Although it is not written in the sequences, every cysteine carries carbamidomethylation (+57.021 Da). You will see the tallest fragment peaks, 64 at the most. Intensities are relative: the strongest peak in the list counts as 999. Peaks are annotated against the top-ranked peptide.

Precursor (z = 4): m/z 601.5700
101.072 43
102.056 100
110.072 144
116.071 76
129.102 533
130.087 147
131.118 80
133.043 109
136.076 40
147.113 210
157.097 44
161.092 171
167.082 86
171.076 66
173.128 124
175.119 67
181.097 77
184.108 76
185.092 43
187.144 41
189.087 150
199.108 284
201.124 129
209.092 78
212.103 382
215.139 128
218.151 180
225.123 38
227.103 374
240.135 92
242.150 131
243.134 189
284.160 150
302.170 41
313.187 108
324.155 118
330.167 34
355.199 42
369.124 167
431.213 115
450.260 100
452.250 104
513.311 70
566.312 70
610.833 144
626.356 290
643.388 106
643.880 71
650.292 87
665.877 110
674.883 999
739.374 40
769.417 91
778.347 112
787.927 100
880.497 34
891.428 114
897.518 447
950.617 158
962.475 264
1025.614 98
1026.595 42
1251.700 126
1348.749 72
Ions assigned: 674.883 = y(12) 2+, 129.102 = y(1)-H2O, 897.518 = y(8), 212.103 = int(PN), 227.103 = int(PE), 626.356 = y(11) 2+, 199.108 = int(TP), 147.113 = y(1), 243.134 = int(LE), 218.151 = y(2), 161.092 = a(2), 189.087 = b(2), 284.160 = b(3)-H2O, 130.087 = y(1)-NH3, 201.124 = y(2)-NH3, 215.139 = int(LE-CO), 1251.700 = y(11), 324.155 = int(PEP), 431.213 = b(4), 665.877 = y(12)-H2O 2+, 452.250 = int(PPEK), 787.927 = y(14) 2+, 102.056 = Imm-E, 450.260 = y(12) 3+, 1025.614 = y(9), 167.082 = int(SP-H2O), 209.092 = int(PE-H2O), 181.097 = int(TP-H2O), 184.108 = int(PN-CO), 1348.749 = y(12), 513.311 = y(9) 2+, 171.076 = b(2)-H2O, 157.097 = int(SP-CO), 185.092 = int(SP), 355.199 = int(PEK), 302.170 = b(3), 225.123 = int(LE-H2O), 880.497 = y(8)-NH3, 330.167 = y(3)-NH3
Top candidate: TSLEVSPNPEPPEKPVRTPEAK with an M+1 precursor
Conf.: fairly confident
PTMs: none
Formula: C105H172N28O36
Intensity explained: 72%
Bonds covered: 10 of 21
Observed mass: 2402.251 Da (M+1 peak)
Order taken from the database: T1-S2, V5-N8, P9-E10, P12-E13, P15-E20

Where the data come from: Organism of origin: Homo sapiens. Proteolysis was carried out with trypsin. Tandem mass spectra were obtained by HCD.